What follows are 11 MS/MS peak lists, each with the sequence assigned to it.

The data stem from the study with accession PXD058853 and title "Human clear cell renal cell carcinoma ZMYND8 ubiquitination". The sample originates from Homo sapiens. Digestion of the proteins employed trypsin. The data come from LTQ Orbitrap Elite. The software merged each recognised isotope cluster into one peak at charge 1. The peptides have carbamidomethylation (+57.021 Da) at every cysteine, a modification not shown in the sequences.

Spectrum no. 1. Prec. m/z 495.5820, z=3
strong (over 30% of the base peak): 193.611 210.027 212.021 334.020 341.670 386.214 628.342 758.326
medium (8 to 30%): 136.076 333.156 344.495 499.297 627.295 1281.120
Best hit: FLHDNMVEIPNR
Confidence: 0.90
Could also be: nothing close
Residues the ladder does not order: F1-N5, P10-R12
Peak assignments:
- 386.214: y3
- 193.611: y3(2+)
- 499.297: y4
- 628.342: y5
- 627.295: b5
- 758.326: b6

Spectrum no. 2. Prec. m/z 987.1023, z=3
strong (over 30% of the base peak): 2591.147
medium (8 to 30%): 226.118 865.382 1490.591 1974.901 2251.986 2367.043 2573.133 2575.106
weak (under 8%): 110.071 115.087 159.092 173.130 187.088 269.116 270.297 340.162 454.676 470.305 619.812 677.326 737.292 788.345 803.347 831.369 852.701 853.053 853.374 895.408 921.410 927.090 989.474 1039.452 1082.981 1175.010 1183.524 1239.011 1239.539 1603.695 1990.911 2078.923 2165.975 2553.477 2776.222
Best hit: [-17.0265]-QAWPQNSSSCGTEGTFHLPVDTGTENR
Confidence: 0.90
Could also be: nothing close
Residues the ladder does not order: Q1-W3, P4-Q5, C10-F16, H17-D21, T22-R27
Peak assignments:
- 677.326: y6
- 619.812: y11(2+)
- 1990.911: y18
- 1039.452: y19(2+)
- 1082.981: y20(2+)
- 2251.986: y21
- 1183.524: y22(2+)
- 2591.147: y24
- 1175.010: y22-NH3(2+)
- 2573.133: y24-H2O
- 2367.043: b22-NH3
- 226.118: int PQ
- 340.162: int PQN
- 110.071: H immonium
- 159.092: W immonium

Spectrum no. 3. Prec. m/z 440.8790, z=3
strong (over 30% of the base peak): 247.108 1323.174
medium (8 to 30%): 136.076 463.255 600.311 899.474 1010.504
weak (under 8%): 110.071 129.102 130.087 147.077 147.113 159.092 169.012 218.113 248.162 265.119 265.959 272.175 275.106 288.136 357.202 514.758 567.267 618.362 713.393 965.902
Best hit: EYEWIHSQTK
Confidence: 0.99
Could also be: nothing close
Residues the ladder does not order: E1-Y2, S7-Q8
Peak assignments:
- 147.113: y1
- 248.162: y2
- 463.255: y4
- 600.311: y5
- 713.393: y6
- 357.202: y6(2+)
- 899.474: y7
- 514.758: y8(2+)
- 129.102: y1-H2O
- 130.087: y1-NH3
- 1010.504: y8-H2O
- 275.106: b2-H2O
- 265.119: a2
- 110.071: H immonium
- 136.076: Y immonium
- 159.092: W immonium

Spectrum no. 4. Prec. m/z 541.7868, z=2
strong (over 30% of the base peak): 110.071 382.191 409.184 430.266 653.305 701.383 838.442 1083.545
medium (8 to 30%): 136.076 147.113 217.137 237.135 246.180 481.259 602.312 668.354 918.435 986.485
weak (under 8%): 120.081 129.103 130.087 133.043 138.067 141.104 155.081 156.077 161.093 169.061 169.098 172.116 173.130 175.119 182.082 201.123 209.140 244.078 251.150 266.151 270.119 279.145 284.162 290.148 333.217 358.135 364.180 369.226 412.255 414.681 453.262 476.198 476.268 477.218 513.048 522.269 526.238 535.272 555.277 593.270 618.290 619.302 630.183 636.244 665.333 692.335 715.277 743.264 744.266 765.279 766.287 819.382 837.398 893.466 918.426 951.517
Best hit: MLHVGDPSVK
Confidence: 0.99
Could also be: nothing close
Residues the ladder does not order: G5-D6
Peak assignments:
- 147.113: y1
- 246.180: y2
- 333.217: y3
- 430.266: y4
- 602.312: y6
- 701.383: y7
- 838.442: y8
- 951.517: y9
- 476.268: y9(2+)
- 382.191: b3
- 481.259: b4
- 653.305: b6
- 837.398: b8
- 129.103: y1-H2O
- 130.087: y1-NH3
- 412.255: y4-H2O
- 364.180: b3-H2O
- 819.382: b8-H2O
- 918.435: b9-H2O
- 217.137: a2
- 453.262: a4
- 209.140: int HV-CO
- 237.135: int HV
- 251.150: int LH
- 266.151: int PSV-H2O
- 284.162: int PSV
- 409.184: int HVGD
- 110.071: H immonium

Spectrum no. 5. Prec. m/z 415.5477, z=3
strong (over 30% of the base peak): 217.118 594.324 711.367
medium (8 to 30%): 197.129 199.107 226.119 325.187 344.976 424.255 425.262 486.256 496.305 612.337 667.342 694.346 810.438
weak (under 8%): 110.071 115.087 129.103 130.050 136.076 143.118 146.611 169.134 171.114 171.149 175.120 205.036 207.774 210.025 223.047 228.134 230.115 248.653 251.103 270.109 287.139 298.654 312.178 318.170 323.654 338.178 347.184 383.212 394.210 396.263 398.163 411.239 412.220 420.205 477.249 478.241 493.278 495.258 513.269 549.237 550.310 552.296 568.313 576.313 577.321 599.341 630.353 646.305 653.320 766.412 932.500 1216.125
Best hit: KLEDLPENMR
Confidence: 0.90
Could also be: nothing close
Residues the ladder does not order: K1-D4, N8-M9
Peak assignments:
- 175.120: y1
- 420.205: y3
- 549.237: y4
- 646.305: y5
- 323.654: y5(2+)
- 486.256: b4
- 599.341: b5

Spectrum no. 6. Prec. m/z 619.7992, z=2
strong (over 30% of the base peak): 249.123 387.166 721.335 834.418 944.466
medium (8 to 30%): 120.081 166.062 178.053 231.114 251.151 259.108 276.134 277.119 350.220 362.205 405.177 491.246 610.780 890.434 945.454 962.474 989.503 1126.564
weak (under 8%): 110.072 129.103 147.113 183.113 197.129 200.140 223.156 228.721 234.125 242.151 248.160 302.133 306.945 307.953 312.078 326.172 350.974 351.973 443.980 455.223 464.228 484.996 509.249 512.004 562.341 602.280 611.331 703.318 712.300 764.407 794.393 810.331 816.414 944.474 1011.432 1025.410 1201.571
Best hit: EFQLTEENTK
Confidence: 0.99
Could also be: nothing close
Residues the ladder does not order: E1-F2, T5-E6
Peak assignments:
- 147.113: y1
- 248.160: y2
- 362.205: y3
- 491.246: y4
- 721.335: y6
- 834.418: y7
- 962.474: y8
- 277.119: b2
- 405.177: b3
- 129.103: y1-H2O
- 302.133: y5-NH3(2+)
- 703.318: y6-H2O
- 816.414: y7-H2O
- 944.466: y8-H2O
- 945.454: y8-NH3
- 259.108: b2-H2O
- 387.166: b3-H2O
- 602.280: b5-NH3
- 249.123: a2
- 242.151: int QL
- 276.134: int FQ
- 120.081: F immonium

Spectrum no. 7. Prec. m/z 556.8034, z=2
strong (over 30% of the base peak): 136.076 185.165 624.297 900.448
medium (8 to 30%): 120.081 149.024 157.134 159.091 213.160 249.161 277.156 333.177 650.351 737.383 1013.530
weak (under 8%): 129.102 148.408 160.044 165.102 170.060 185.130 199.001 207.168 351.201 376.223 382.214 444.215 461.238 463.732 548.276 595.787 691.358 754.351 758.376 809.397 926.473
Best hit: VLYLYQGEK
Confidence: 0.99
Could also be: nothing close
Residues the ladder does not order: G7-K9
Peak assignments:
- 333.177: y3
- 461.238: y4
- 624.297: y5
- 737.383: y6
- 900.448: y7
- 1013.530: y8
- 213.160: b2
- 376.223: b3
- 129.102: y1-H2O
- 185.165: a2
- 249.161: int LY-CO
- 277.156: int LY
- 136.076: Y immonium

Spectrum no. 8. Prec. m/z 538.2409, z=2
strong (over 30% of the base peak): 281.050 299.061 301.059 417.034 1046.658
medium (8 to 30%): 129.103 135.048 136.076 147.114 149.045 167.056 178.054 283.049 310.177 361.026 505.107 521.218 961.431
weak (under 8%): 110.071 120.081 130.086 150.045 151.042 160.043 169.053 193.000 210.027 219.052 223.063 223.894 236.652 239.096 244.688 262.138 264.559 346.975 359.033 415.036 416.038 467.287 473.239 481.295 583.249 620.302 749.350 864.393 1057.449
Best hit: NPDEFYYK
Confidence: 0.90
Could also be: nothing close
Residues the ladder does not order: P2-D3
Peak assignments:
- 147.114: y1
- 310.177: y2
- 473.239: y3
- 620.302: y4
- 749.350: y5
- 961.431: y7
- 129.103: y1-H2O
- 130.086: y1-NH3
- 120.081: F immonium
- 136.076: Y immonium

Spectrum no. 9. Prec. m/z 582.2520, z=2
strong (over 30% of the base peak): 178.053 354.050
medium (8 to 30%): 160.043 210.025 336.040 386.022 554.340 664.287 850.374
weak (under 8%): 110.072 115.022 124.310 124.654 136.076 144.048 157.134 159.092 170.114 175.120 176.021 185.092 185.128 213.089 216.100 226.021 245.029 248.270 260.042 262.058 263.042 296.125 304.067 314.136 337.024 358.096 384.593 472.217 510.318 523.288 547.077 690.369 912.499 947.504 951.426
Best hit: DPTWSETGDR
Confidence: 0.90
Could also be: nothing close
Residues the ladder does not order: D1-P2, S5-D9
Peak assignments:
- 175.120: y1
- 664.287: y6
- 850.374: y7
- 951.426: y8
- 213.089: b2
- 314.136: b3
- 296.125: b3-H2O
- 185.092: a2
- 159.092: W immonium

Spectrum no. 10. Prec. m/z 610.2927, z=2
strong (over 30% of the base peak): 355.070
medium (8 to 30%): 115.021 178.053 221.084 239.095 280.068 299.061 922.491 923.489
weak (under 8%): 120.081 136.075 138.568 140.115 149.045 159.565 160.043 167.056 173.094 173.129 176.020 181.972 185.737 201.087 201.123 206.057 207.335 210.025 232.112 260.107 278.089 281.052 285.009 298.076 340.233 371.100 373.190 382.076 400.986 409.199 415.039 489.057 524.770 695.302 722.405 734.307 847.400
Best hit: CVIISPNCEK
Confidence: 0.90
Could also be: nothing close
Residues the ladder does not order: C1-V2, S5-K10
Peak assignments:
- 734.307: y6
- 847.400: y7
- 260.107: b2
- 373.190: b3
- 232.112: a2

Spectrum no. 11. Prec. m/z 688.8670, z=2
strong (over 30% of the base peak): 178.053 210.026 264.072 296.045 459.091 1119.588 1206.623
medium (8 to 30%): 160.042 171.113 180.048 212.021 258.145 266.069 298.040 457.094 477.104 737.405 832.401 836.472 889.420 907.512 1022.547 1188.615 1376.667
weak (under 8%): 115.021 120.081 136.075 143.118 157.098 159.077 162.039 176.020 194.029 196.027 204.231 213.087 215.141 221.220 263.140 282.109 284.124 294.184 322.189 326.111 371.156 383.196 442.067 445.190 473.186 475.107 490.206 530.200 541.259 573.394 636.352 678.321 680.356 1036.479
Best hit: VASPDAVTTITSSK
Confidence: 0.99
Could also be: nothing close
Residues the ladder does not order: V1-A2, T9-K14
Peak assignments:
- 636.352: y6
- 737.405: y7
- 836.472: y8
- 907.512: y9
- 1022.547: y10
- 1119.588: y11
- 1206.623: y12
- 171.113: b2
- 258.145: b3
- 541.259: b6
- 1188.615: y12-H2O
- 143.118: a2
- 680.356: precursor-NH3(2+)
- 284.124: int PDA
- 371.156: int ASPD